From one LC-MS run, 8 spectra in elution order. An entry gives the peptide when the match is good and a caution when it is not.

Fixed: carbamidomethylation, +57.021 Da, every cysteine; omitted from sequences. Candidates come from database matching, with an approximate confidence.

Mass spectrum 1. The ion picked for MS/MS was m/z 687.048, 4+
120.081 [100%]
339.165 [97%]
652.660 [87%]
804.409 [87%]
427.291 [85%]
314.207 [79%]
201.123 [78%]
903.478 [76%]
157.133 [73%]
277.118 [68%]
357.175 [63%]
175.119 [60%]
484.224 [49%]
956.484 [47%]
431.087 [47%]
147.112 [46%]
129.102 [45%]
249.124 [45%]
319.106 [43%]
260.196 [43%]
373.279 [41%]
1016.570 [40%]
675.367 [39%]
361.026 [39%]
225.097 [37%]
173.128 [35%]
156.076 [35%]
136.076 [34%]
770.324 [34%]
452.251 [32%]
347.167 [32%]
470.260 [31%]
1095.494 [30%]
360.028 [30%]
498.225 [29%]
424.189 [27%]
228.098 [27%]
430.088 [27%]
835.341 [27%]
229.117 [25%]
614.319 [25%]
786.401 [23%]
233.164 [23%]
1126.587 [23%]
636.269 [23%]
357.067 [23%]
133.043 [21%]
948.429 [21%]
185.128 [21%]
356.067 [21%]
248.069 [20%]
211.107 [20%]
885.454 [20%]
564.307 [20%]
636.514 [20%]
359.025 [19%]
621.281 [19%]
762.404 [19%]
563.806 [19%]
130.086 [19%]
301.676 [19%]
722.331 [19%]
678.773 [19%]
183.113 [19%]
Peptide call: ALN(deam)HSEYFHQCVFDLCTHHGDR at M+1
Match confidence: 70%
Runners-up: ALNHSEYFHQ(deam)CVFDLCTHHGDR at M+1 (15%); something unlisted (15%)
Peak labels (first sequence):
120.081 [100%] = Imm-F
339.165 [97%] = unassigned
652.660 [87%] = unassigned
804.409 [87%] = unassigned
427.291 [85%] = unassigned
314.207 [79%] = unassigned
201.123 [78%] = unassigned
903.478 [76%] = unassigned
157.133 [73%] = a2
277.118 [68%] = unassigned
357.175 [63%] = unassigned
175.119 [60%] = y1
484.224 [49%] = y4
956.484 [47%] = unassigned
431.087 [47%] = unassigned
147.112 [46%] = unassigned
129.102 [45%] = unassigned
249.124 [45%] = unassigned
319.106 [43%] = unassigned
260.196 [43%] = unassigned
373.279 [41%] = unassigned
1016.570 [40%] = unassigned
675.367 [39%] = unassigned
361.026 [39%] = unassigned
225.097 [37%] = unassigned
173.128 [35%] = unassigned
156.076 [35%] = unassigned
136.076 [34%] = Imm-Y
770.324 [34%] = unassigned
452.251 [32%] = unassigned
347.167 [32%] = y3
470.260 [31%] = unassigned
1095.494 [30%] = unassigned
360.028 [30%] = unassigned
498.225 [29%] = y8(2+)
424.189 [27%] = unassigned
228.098 [27%] = unassigned
430.088 [27%] = unassigned
835.341 [27%] = unassigned
229.117 [25%] = unassigned
614.319 [25%] = unassigned
786.401 [23%] = unassigned
233.164 [23%] = unassigned
1126.587 [23%] = unassigned
636.269 [23%] = unassigned
357.067 [23%] = unassigned
133.043 [21%] = Imm-C(cam)
948.429 [21%] = unassigned
185.128 [21%] = b2
356.067 [21%] = unassigned
248.069 [20%] = unassigned
211.107 [20%] = unassigned
885.454 [20%] = unassigned
564.307 [20%] = unassigned
636.514 [20%] = unassigned
359.025 [19%] = unassigned
621.281 [19%] = y5
762.404 [19%] = unassigned
563.806 [19%] = unassigned
130.086 [19%] = unassigned
301.676 [19%] = unassigned
722.331 [19%] = y6
678.773 [19%] = unassigned
183.113 [19%] = unassigned

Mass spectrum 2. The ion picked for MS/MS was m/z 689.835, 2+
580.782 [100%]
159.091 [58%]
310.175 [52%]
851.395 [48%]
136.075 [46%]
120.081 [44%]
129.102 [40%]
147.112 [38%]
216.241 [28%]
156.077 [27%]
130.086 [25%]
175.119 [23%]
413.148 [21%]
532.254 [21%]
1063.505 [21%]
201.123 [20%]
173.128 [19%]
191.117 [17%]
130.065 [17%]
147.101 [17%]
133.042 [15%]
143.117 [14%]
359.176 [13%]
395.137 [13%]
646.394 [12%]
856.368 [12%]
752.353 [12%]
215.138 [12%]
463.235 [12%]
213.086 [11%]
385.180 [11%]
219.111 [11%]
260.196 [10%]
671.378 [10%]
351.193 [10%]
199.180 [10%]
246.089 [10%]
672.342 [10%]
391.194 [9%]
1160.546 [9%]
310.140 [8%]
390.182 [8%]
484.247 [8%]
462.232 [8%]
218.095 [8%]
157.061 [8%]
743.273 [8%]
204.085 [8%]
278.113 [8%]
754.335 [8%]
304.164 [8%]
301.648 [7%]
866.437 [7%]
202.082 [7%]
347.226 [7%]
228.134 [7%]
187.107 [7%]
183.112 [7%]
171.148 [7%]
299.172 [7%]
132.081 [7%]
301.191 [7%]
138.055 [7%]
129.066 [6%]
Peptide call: AFPPDVGGNVDYK
Match confidence: 75%
Runners-up: something unlisted (25%)
Peak labels:
580.782 [100%] = y11(2+)
159.091 [58%] = unassigned
310.175 [52%] = y2
851.395 [48%] = unassigned
136.075 [46%] = Imm-Y
120.081 [44%] = Imm-F
129.102 [40%] = y1-18
147.112 [38%] = y1
216.241 [28%] = unassigned
156.077 [27%] = unassigned
130.086 [25%] = y1-17
175.119 [23%] = unassigned
413.148 [21%] = unassigned
532.254 [21%] = y10(2+)
1063.505 [21%] = y10
201.123 [20%] = unassigned
173.128 [19%] = unassigned
191.117 [17%] = a2
130.065 [17%] = unassigned
147.101 [17%] = unassigned
133.042 [15%] = unassigned
143.117 [14%] = unassigned
359.176 [13%] = unassigned
395.137 [13%] = unassigned
646.394 [12%] = unassigned
856.368 [12%] = unassigned
752.353 [12%] = y7
215.138 [12%] = unassigned
463.235 [12%] = unassigned
213.086 [11%] = unassigned
385.180 [11%] = unassigned
219.111 [11%] = b2
260.196 [10%] = unassigned
671.378 [10%] = unassigned
351.193 [10%] = unassigned
199.180 [10%] = unassigned
246.089 [10%] = unassigned
672.342 [10%] = unassigned
391.194 [9%] = unassigned
1160.546 [9%] = y11
310.140 [8%] = int PPD
390.182 [8%] = unassigned
484.247 [8%] = unassigned
462.232 [8%] = unassigned
218.095 [8%] = unassigned
157.061 [8%] = unassigned
743.273 [8%] = unassigned
204.085 [8%] = unassigned
278.113 [8%] = unassigned
754.335 [8%] = unassigned
304.164 [8%] = unassigned
301.648 [7%] = unassigned
866.437 [7%] = unassigned
202.082 [7%] = unassigned
347.226 [7%] = unassigned
228.134 [7%] = unassigned
187.107 [7%] = unassigned
183.112 [7%] = unassigned
171.148 [7%] = unassigned
299.172 [7%] = unassigned
132.081 [7%] = unassigned
301.191 [7%] = unassigned
138.055 [7%] = unassigned
129.066 [6%] = unassigned

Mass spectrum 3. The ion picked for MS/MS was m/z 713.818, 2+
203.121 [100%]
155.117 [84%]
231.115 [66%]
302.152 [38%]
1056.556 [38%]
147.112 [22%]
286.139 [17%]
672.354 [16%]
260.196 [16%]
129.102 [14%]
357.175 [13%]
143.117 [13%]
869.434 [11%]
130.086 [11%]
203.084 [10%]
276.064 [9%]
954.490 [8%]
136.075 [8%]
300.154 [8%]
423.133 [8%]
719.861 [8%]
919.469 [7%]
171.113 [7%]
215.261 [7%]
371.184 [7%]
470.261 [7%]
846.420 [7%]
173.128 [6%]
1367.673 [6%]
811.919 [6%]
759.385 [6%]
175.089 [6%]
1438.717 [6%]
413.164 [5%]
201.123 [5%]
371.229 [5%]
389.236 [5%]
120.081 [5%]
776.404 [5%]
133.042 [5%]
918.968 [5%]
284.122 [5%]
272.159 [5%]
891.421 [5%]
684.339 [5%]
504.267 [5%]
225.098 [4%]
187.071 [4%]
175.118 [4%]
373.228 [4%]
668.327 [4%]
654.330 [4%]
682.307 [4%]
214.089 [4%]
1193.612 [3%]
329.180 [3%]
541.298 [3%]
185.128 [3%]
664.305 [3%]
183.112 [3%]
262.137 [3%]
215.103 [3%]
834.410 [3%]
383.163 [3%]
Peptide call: CDFLESHYLDK
Match confidence: 50%
Runners-up: something unlisted (50%)
Peak labels:
203.121 [100%] = unassigned
155.117 [84%] = unassigned
231.115 [66%] = unassigned
302.152 [38%] = unassigned
1056.556 [38%] = unassigned
147.112 [22%] = y1
286.139 [17%] = unassigned
672.354 [16%] = unassigned
260.196 [16%] = unassigned
129.102 [14%] = y1-18
357.175 [13%] = unassigned
143.117 [13%] = unassigned
869.434 [11%] = unassigned
130.086 [11%] = y1-17
203.084 [10%] = unassigned
276.064 [9%] = b2
954.490 [8%] = unassigned
136.075 [8%] = Imm-Y
300.154 [8%] = unassigned
423.133 [8%] = b3
719.861 [8%] = unassigned
919.469 [7%] = unassigned
171.113 [7%] = unassigned
215.261 [7%] = unassigned
371.184 [7%] = unassigned
470.261 [7%] = unassigned
846.420 [7%] = unassigned
173.128 [6%] = unassigned
1367.673 [6%] = unassigned
811.919 [6%] = unassigned
759.385 [6%] = unassigned
175.089 [6%] = unassigned
1438.717 [6%] = unassigned
413.164 [5%] = unassigned
201.123 [5%] = unassigned
371.229 [5%] = unassigned
389.236 [5%] = unassigned
120.081 [5%] = Imm-F
776.404 [5%] = unassigned
133.042 [5%] = a1
918.968 [5%] = unassigned
284.122 [5%] = unassigned
272.159 [5%] = unassigned
891.421 [5%] = y7
684.339 [5%] = unassigned
504.267 [5%] = unassigned
225.098 [4%] = unassigned
187.071 [4%] = unassigned
175.118 [4%] = unassigned
373.228 [4%] = unassigned
668.327 [4%] = unassigned
654.330 [4%] = unassigned
682.307 [4%] = unassigned
214.089 [4%] = unassigned
1193.612 [3%] = unassigned
329.180 [3%] = unassigned
541.298 [3%] = unassigned
185.128 [3%] = unassigned
664.305 [3%] = unassigned
183.112 [3%] = unassigned
262.137 [3%] = y2
215.103 [3%] = unassigned
834.410 [3%] = unassigned
383.163 [3%] = unassigned

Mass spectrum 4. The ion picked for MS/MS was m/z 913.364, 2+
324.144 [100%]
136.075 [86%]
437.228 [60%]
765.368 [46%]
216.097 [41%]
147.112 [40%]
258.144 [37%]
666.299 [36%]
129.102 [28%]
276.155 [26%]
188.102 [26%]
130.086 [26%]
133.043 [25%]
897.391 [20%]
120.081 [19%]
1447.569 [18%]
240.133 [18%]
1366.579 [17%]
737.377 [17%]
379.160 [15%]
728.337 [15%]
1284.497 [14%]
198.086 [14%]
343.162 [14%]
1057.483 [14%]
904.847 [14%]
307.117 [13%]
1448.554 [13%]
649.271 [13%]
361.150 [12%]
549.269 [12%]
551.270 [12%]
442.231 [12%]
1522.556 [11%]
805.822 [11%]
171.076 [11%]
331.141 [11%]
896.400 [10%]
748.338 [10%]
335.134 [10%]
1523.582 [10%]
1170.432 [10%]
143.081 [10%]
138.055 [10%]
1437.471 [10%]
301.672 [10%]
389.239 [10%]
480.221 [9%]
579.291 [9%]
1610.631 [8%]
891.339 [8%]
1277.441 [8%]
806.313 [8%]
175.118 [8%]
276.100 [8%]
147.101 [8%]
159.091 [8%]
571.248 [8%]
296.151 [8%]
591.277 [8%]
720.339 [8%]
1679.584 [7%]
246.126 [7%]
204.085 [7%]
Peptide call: NTYYNECYFCIEK + a sodium ion in place of a proton (+21.982 Da) (site open)
Match confidence: 90%
Peak labels:
324.144 [100%] = unassigned
136.075 [86%] = Imm-Y
437.228 [60%] = unassigned
765.368 [46%] = unassigned
216.097 [41%] = b2
147.112 [40%] = y1
258.144 [37%] = y2-18
666.299 [36%] = unassigned
129.102 [28%] = y1-18
276.155 [26%] = y2
188.102 [26%] = a2
130.086 [26%] = y1-17
133.043 [25%] = Imm-C(cam)
897.391 [20%] = unassigned
120.081 [19%] = Imm-F
1447.569 [18%] = y10
240.133 [18%] = unassigned
1366.579 [17%] = unassigned
737.377 [17%] = unassigned
379.160 [15%] = b3
728.337 [15%] = unassigned
1284.497 [14%] = y9
198.086 [14%] = b2-18
343.162 [14%] = unassigned
1057.483 [14%] = unassigned
904.847 [14%] = parent-17(2+)
307.117 [13%] = unassigned
1448.554 [13%] = unassigned
649.271 [13%] = unassigned
361.150 [12%] = b3-18
549.269 [12%] = y4
551.270 [12%] = unassigned
442.231 [12%] = unassigned
1522.556 [11%] = unassigned
805.822 [11%] = y11(2+)
171.076 [11%] = unassigned
331.141 [11%] = unassigned
896.400 [10%] = unassigned
748.338 [10%] = unassigned
335.134 [10%] = unassigned
1523.582 [10%] = unassigned
1170.432 [10%] = unassigned
143.081 [10%] = unassigned
138.055 [10%] = unassigned
1437.471 [10%] = b10
301.672 [10%] = unassigned
389.239 [10%] = y3
480.221 [9%] = unassigned
579.291 [9%] = unassigned
1610.631 [8%] = y11
891.339 [8%] = unassigned
1277.441 [8%] = b9
806.313 [8%] = unassigned
175.118 [8%] = unassigned
276.100 [8%] = unassigned
147.101 [8%] = unassigned
159.091 [8%] = unassigned
571.248 [8%] = unassigned
296.151 [8%] = unassigned
591.277 [8%] = unassigned
720.339 [8%] = unassigned
1679.584 [7%] = unassigned
246.126 [7%] = unassigned
204.085 [7%] = unassigned

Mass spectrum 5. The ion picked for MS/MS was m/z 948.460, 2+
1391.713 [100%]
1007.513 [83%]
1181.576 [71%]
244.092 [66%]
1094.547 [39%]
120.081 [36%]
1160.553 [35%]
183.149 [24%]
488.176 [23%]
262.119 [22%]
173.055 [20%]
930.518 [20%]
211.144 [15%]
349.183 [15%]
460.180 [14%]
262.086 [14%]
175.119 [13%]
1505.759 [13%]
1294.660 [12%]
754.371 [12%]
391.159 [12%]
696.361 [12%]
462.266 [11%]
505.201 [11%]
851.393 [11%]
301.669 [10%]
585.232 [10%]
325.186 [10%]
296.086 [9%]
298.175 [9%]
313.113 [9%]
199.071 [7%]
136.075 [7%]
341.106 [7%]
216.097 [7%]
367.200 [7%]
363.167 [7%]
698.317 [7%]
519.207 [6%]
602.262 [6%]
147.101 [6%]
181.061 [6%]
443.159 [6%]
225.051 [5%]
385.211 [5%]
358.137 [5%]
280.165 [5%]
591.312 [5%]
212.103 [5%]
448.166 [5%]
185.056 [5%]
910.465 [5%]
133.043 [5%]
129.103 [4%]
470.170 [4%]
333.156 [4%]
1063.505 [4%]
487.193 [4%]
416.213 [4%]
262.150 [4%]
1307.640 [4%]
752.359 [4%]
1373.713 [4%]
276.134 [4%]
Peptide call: DGAFNPISSPGVYELSSR
Match confidence: 99%
Peak labels:
1391.713 [100%] = y13
1007.513 [83%] = y9
1181.576 [71%] = y11
244.092 [66%] = b3
1094.547 [39%] = y10
120.081 [36%] = Imm-F
1160.553 [35%] = unassigned
183.149 [24%] = int PI-28
488.176 [23%] = b5-17
262.119 [22%] = int FN
173.055 [20%] = b2
930.518 [20%] = unassigned
211.144 [15%] = int PI
349.183 [15%] = y3
460.180 [14%] = unassigned
262.086 [14%] = unassigned
175.119 [13%] = y1
1505.759 [13%] = y14
1294.660 [12%] = y12
754.371 [12%] = y6
391.159 [12%] = b4
696.361 [12%] = y13(2+)
462.266 [11%] = y4
505.201 [11%] = b5
851.393 [11%] = unassigned
301.669 [10%] = unassigned
585.232 [10%] = b6-17
325.186 [10%] = int NPI
296.086 [9%] = unassigned
298.175 [9%] = int PIS
313.113 [9%] = unassigned
199.071 [7%] = unassigned
136.075 [7%] = Imm-Y
341.106 [7%] = unassigned
216.097 [7%] = a3
367.200 [7%] = unassigned
363.167 [7%] = a4
698.317 [7%] = b7-17
519.207 [6%] = unassigned
602.262 [6%] = unassigned
147.101 [6%] = unassigned
181.061 [6%] = unassigned
443.159 [6%] = unassigned
225.051 [5%] = unassigned
385.211 [5%] = unassigned
358.137 [5%] = unassigned
280.165 [5%] = int PIS-18
591.312 [5%] = y5
212.103 [5%] = int NP
448.166 [5%] = unassigned
185.056 [5%] = unassigned
910.465 [5%] = y8
133.043 [5%] = unassigned
129.103 [4%] = unassigned
470.170 [4%] = unassigned
333.156 [4%] = int AFN
1063.505 [4%] = unassigned
487.193 [4%] = b5-18
416.213 [4%] = unassigned
262.150 [4%] = y2
1307.640 [4%] = unassigned
752.359 [4%] = unassigned
1373.713 [4%] = y13-18
276.134 [4%] = int GAF

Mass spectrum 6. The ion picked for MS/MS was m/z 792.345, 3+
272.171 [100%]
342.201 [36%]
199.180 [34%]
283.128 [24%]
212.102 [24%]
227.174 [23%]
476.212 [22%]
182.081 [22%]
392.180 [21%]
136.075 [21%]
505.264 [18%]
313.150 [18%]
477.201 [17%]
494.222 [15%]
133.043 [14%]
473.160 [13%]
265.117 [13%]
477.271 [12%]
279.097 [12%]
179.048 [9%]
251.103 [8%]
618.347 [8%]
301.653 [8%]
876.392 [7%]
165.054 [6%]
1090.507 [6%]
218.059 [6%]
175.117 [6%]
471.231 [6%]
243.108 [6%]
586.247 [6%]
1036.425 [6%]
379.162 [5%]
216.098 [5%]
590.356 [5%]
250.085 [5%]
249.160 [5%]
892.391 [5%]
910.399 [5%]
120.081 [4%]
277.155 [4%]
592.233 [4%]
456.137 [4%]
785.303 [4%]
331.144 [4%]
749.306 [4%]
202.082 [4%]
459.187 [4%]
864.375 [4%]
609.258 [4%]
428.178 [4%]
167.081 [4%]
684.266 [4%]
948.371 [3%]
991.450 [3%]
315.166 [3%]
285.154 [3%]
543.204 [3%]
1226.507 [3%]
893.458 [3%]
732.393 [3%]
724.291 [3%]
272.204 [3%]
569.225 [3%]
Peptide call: VPSN(deam)YFNSVCGLCGNFNGDPR
Match confidence: 40%
Runners-up: VPSNYFN(deam)SVCGLCGNFNGDPR (30%); something unlisted (30%)
Peak labels (first sequence):
272.171 [100%] = y2
342.201 [36%] = unassigned
199.180 [34%] = unassigned
283.128 [24%] = unassigned
212.102 [24%] = unassigned
227.174 [23%] = unassigned
476.212 [22%] = unassigned
182.081 [22%] = unassigned
392.180 [21%] = unassigned
136.075 [21%] = Imm-Y
505.264 [18%] = unassigned
313.150 [18%] = unassigned
477.201 [17%] = unassigned
494.222 [15%] = unassigned
133.043 [14%] = Imm-C(cam)
473.160 [13%] = unassigned
265.117 [13%] = unassigned
477.271 [12%] = unassigned
279.097 [12%] = unassigned
179.048 [9%] = unassigned
251.103 [8%] = unassigned
618.347 [8%] = unassigned
301.653 [8%] = unassigned
876.392 [7%] = y8
165.054 [6%] = unassigned
1090.507 [6%] = unassigned
218.059 [6%] = unassigned
175.117 [6%] = y1
471.231 [6%] = unassigned
243.108 [6%] = unassigned
586.247 [6%] = unassigned
1036.425 [6%] = y9
379.162 [5%] = unassigned
216.098 [5%] = unassigned
590.356 [5%] = unassigned
250.085 [5%] = unassigned
249.160 [5%] = unassigned
892.391 [5%] = b8-18
910.399 [5%] = b8
120.081 [4%] = Imm-F
277.155 [4%] = unassigned
592.233 [4%] = unassigned
456.137 [4%] = unassigned
785.303 [4%] = unassigned
331.144 [4%] = int CGL
749.306 [4%] = unassigned
202.082 [4%] = unassigned
459.187 [4%] = unassigned
864.375 [4%] = unassigned
609.258 [4%] = unassigned
428.178 [4%] = unassigned
167.081 [4%] = unassigned
684.266 [4%] = unassigned
948.371 [3%] = unassigned
991.450 [3%] = b9-18
315.166 [3%] = unassigned
285.154 [3%] = unassigned
543.204 [3%] = unassigned
1226.507 [3%] = b11
893.458 [3%] = unassigned
732.393 [3%] = unassigned
724.291 [3%] = int PSN(deam)YFN
272.204 [3%] = unassigned
569.225 [3%] = unassigned

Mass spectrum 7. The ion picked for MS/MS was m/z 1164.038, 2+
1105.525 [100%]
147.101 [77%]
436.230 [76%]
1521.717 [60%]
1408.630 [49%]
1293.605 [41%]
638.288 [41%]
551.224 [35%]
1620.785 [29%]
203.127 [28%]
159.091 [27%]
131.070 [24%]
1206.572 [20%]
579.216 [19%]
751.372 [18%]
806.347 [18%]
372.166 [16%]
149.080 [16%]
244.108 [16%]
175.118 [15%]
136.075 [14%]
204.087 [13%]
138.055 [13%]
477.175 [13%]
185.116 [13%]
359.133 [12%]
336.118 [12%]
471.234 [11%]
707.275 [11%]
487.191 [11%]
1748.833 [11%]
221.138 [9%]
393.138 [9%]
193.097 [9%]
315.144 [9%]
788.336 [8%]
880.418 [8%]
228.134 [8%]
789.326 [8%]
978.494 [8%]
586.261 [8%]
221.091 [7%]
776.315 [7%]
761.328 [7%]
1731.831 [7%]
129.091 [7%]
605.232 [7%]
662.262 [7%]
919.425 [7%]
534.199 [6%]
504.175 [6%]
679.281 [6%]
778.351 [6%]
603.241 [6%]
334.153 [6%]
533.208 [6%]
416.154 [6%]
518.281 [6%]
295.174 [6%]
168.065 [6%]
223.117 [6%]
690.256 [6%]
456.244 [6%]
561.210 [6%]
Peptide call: GYDGWQVLDSTPQEISDGGFR
Match confidence: 99%
Peak labels:
1105.525 [100%] = y10
147.101 [77%] = unassigned
436.230 [76%] = y4
1521.717 [60%] = y14
1408.630 [49%] = y13
1293.605 [41%] = y12
638.288 [41%] = y6
551.224 [35%] = a5
1620.785 [29%] = y15
203.127 [28%] = unassigned
159.091 [27%] = Imm-W
131.070 [24%] = unassigned
1206.572 [20%] = y11
579.216 [19%] = b5
751.372 [18%] = y7
806.347 [18%] = b7
372.166 [16%] = int GWQ
149.080 [16%] = unassigned
244.108 [16%] = int GW
175.118 [15%] = y1
136.075 [14%] = Imm-Y
204.087 [13%] = unassigned
138.055 [13%] = unassigned
477.175 [13%] = unassigned
185.116 [13%] = unassigned
359.133 [12%] = int DGW
336.118 [12%] = b3
471.234 [11%] = int GWQV
707.275 [11%] = b6
487.191 [11%] = int DGWQ
1748.833 [11%] = y16
221.138 [9%] = unassigned
393.138 [9%] = b4
193.097 [9%] = a2
315.144 [9%] = int WQ
788.336 [8%] = b7-18
880.418 [8%] = y8
228.134 [8%] = int QV
789.326 [8%] = b7-17
978.494 [8%] = unassigned
586.261 [8%] = unassigned
221.091 [7%] = b2
776.315 [7%] = unassigned
761.328 [7%] = unassigned
1731.831 [7%] = unassigned
129.091 [7%] = unassigned
605.232 [7%] = unassigned
662.262 [7%] = unassigned
919.425 [7%] = b8
534.199 [6%] = unassigned
504.175 [6%] = unassigned
679.281 [6%] = a6
778.351 [6%] = a7
603.241 [6%] = unassigned
334.153 [6%] = unassigned
533.208 [6%] = unassigned
416.154 [6%] = unassigned
518.281 [6%] = unassigned
295.174 [6%] = unassigned
168.065 [6%] = unassigned
223.117 [6%] = unassigned
690.256 [6%] = b6-17
456.244 [6%] = int QVLD
561.210 [6%] = b5-18

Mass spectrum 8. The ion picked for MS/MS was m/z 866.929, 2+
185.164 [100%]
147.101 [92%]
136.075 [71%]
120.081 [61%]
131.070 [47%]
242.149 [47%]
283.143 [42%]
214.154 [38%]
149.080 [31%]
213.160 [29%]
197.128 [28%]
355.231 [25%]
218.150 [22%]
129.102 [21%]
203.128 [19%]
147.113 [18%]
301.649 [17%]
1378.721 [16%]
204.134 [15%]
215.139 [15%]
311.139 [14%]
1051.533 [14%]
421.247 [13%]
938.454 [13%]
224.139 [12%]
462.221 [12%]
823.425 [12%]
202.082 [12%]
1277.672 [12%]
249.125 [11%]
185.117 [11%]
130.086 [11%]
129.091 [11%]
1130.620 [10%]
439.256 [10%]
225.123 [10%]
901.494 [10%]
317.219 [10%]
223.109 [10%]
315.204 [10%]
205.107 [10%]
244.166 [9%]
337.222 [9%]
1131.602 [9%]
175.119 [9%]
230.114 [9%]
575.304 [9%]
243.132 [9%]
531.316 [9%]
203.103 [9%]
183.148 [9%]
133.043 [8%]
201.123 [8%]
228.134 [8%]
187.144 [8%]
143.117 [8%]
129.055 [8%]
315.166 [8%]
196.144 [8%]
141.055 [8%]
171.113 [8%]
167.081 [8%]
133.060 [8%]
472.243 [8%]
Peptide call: FYNSGLLDTFIEEGK
Match confidence: 95%
Peak labels:
185.164 [100%] = unassigned
147.101 [92%] = unassigned
136.075 [71%] = Imm-Y
120.081 [61%] = Imm-F
131.070 [47%] = unassigned
242.149 [47%] = unassigned
283.143 [42%] = a2
214.154 [38%] = unassigned
149.080 [31%] = unassigned
213.160 [29%] = unassigned
197.128 [28%] = unassigned
355.231 [25%] = unassigned
218.150 [22%] = unassigned
129.102 [21%] = y1-18
203.128 [19%] = unassigned
147.113 [18%] = y1
301.649 [17%] = unassigned
1378.721 [16%] = unassigned
204.134 [15%] = y2
215.139 [15%] = unassigned
311.139 [14%] = b2
1051.533 [14%] = y9
421.247 [13%] = unassigned
938.454 [13%] = y8
224.139 [12%] = unassigned
462.221 [12%] = y4
823.425 [12%] = y7
202.082 [12%] = unassigned
1277.672 [12%] = unassigned
249.125 [11%] = unassigned
185.117 [11%] = unassigned
130.086 [11%] = y1-17
129.091 [11%] = unassigned
1130.620 [10%] = unassigned
439.256 [10%] = unassigned
225.123 [10%] = unassigned
901.494 [10%] = unassigned
317.219 [10%] = unassigned
223.109 [10%] = unassigned
315.204 [10%] = unassigned
205.107 [10%] = unassigned
244.166 [9%] = unassigned
337.222 [9%] = unassigned
1131.602 [9%] = unassigned
175.119 [9%] = unassigned
230.114 [9%] = unassigned
575.304 [9%] = y5
243.132 [9%] = unassigned
531.316 [9%] = unassigned
203.103 [9%] = unassigned
183.148 [9%] = unassigned
133.043 [8%] = unassigned
201.123 [8%] = unassigned
228.134 [8%] = unassigned
187.144 [8%] = unassigned
143.117 [8%] = unassigned
129.055 [8%] = unassigned
315.166 [8%] = y3-18
196.144 [8%] = unassigned
141.055 [8%] = unassigned
171.113 [8%] = unassigned
167.081 [8%] = unassigned
133.060 [8%] = unassigned
472.243 [8%] = unassigned

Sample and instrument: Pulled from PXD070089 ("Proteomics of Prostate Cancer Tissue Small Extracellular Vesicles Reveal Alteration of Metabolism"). The origin of the sample is Mus musculus. Experimental condition: material: prostate tissue small extracellular vesicles; extract: ultracentrifugation with iodixanol density cushion. The digesting enzyme was trypsin. Spectra were recorded on Q Exactive HF using HCD fragmentation.